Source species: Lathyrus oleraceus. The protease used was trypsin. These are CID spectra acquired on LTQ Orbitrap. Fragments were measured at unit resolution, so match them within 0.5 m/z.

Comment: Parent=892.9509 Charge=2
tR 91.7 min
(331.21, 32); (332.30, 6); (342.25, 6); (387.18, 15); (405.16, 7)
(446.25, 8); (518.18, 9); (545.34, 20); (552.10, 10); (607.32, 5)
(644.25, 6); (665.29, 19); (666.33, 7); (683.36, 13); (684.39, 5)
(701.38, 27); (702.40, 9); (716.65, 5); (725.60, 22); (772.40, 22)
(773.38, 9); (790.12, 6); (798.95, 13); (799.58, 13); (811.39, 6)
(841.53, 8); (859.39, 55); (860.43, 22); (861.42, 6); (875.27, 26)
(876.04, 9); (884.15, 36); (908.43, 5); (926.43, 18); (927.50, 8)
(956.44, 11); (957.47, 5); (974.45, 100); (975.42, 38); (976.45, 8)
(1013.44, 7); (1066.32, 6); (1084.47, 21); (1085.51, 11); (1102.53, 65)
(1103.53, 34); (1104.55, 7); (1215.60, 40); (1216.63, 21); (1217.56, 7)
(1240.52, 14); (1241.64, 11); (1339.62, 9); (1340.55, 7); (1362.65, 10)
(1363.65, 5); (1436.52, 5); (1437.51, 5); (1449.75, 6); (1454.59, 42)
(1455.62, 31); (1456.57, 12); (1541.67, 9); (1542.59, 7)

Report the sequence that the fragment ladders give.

The precursor m/z of 892.9509 at charge 2+ translates to a neutral mass of 1783.887 Da.

Start at 19.018 (water plus a proton) and follow the y series from the C-terminus:
y(n) 331.21: +312.19 = maybe R + R
y(n) 446.25: +115.04 = D
y(n) 545.34: +99.09 = V
y(n) 644.25: +98.91 = V
y(n) 701.38: +57.13 = G
y(n) 772.40: +71.02 = A
y(n) 859.39: +86.99 = S
y(n) 974.45: +115.06 = D
y(n) 1102.53: +128.08 = K/Q
y(n) 1215.60: +113.07 = L/I
y(n) 1362.65: +147.05 = F
y(n) 1449.75: +87.10 = S
How far from the last y ion to MH+? 335.14 = a gap, not read here

With a proton (1.007) as the starting point, the b ladder from the N-terminus reads:
b(n) 811.39: +810.38 = a gap, not read here
b(n) 926.43: +115.04 = D
b(n) 1013.44: +87.01 = S
b(n) 1084.47: +71.03 = A
b(n) 1240.52: +156.05 = perhaps R, or G + V (order unknown)
b(n) 1339.62: +99.10 = V
b(n) 1454.59: +114.97 = D
b(n) 1541.67: +87.08 = S
How far from the last b ion to MH+ minus water? 225.21 = perhaps K/Q + P (order unknown)

Sequence with mass gaps: [gap 335.14]SFL(K/Q)DSAGVVDS[gap 225.21]. L = Leu or Ile.

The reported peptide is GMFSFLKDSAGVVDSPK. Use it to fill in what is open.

Gap 335.14 -> GMF (335.130)
Gap 225.21 -> PK (225.148)
The peptide's calculated mass is 1783.881 Da.

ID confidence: 99%
Fragment assignments: 974.45: y10, 1102.53: y11, 859.39: y9, 1454.59: b14, 1215.60: y12, 975.42: y10 isotope, 884.15: parent-18^2, 1103.53: y11 isotope, 331.21: y3, 1455.62: b14 isotope, 701.38: y7, 725.60: y14^2, 772.40: y8, 860.43: y9 isotope, 1216.63: y12 isotope, 1084.47: b10, 545.34: y5, 665.29: b6-18, 926.43: b8, 387.18: y8^2, 1240.52: b12, 683.36: b6 or y7-18, 798.95: y15^2, 956.44: y10-18, 1241.64: b12 isotope, 1362.65: y13, 552.10: y11^2 or b5-18, 1339.62: b13, 702.40: y7 isotope, 773.38: y8 isotope, 1541.67: b15, 446.25: y4, 927.50: b8 isotope, 666.33: b6-18 isotope, 405.16: b4-18, 1013.44: b9, 1542.59: b15 isotope, 1340.55: b13 isotope, 811.39: b7, 644.25: y6, 1449.75: y14, 908.43: b8-18, 1436.52: b14-18, 1363.65: y13 isotope, 1437.51: b14-18 isotope